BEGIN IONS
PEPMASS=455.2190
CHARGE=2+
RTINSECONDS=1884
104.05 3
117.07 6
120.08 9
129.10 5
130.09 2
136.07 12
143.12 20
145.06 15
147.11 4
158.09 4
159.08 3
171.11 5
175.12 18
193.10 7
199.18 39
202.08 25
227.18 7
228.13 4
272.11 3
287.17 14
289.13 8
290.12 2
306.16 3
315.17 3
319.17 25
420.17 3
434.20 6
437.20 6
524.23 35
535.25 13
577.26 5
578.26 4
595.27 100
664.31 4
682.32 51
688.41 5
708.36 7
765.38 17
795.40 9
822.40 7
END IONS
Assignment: SGGIASMMR
Estimated probability: 99%
Competing matches: nothing close
Chemical formula: C35H64N12O12S2; Monoisotopic mass: 908.4208 Da; Precursor error: +2.9 ppm; Intensity explained: 61%; Bond coverage: 8 of 8; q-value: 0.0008; Measured neutral mass: 908.423 Da
Annotated peaks: 104.05 imm. M; 117.07 a2; 143.12 GI-28 internal; 145.06 b2; 158.09 y1-17; 159.08 AS internal; 171.11 GI internal; 175.12 y1; 202.08 b3; 228.13 GGI internal; 272.11 ASM-18 internal; 287.17 a4; 289.13 y2-17; 290.12 ASM internal; 306.16 y2; 315.17 b4; 420.17 y3-17; 437.20 y3; 524.23 y4; 577.26 y5-18; 595.27 y5; 708.36 y6; 765.38 y7; 822.40 y8

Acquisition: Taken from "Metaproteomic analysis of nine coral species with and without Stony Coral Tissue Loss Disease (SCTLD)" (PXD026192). Sample conditions: organism: Pseudodiploria strigosa; material: coral nubbin (tissue with skeleton). Protease used: trypsin. The instrument was Orbitrap Fusion Lumos.